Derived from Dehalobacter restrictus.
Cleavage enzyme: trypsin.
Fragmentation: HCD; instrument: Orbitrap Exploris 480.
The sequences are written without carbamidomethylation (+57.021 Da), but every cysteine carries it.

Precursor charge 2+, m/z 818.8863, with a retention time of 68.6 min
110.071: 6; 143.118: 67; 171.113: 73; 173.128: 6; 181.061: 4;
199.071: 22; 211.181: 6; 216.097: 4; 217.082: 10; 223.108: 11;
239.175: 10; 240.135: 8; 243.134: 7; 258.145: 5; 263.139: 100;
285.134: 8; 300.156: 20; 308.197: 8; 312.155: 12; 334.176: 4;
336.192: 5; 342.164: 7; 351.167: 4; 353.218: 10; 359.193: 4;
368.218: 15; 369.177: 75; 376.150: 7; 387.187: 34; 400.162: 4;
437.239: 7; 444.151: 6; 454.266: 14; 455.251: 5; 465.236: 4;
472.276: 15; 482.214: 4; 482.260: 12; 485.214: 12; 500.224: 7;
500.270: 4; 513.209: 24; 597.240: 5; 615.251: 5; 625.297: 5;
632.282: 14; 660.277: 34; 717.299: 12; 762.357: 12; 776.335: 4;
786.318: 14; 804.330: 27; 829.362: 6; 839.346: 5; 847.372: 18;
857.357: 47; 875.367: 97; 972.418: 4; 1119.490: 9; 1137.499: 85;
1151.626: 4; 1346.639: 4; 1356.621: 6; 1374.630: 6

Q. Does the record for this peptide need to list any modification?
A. No, none to report.

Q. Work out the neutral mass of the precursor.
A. 1635.758 Da; that is (m/z − 1.00728) times 2.

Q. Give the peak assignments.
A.
110.071,Imm-H
143.118,a2
171.113,b2
199.071,internal ES-H2O
216.097,internal GSA
217.082,internal ES
243.134,internal LE
263.139,y2
285.134,internal HF
300.156,b3
334.176,y3
359.193,a4
369.177,b4-H2O
376.150,internal PYD
387.187,b4
400.162,internal DHF
472.276,a5
482.260,b5-H2O
500.270,b5
513.209,internal PYDH
625.297,y6
660.277,internal PYDHF
717.299,internal PYDHFG
762.357,y7
1119.490,y10-H2O
1137.499,y10
1346.639,a13
1356.621,b13-H2O
1374.630,b13

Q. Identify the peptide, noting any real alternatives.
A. GLESIPYDHFGSAPF (0.99)

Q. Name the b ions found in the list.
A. b2, b3, b4, b5 and b13.

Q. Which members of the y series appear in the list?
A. y2, y3, y6, y7 and y10.

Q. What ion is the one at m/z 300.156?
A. The signal at m/z 300.156 corresponds to b3, namely the first 3 residues (GLE), charge 1+.

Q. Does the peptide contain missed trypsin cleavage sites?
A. No site was missed.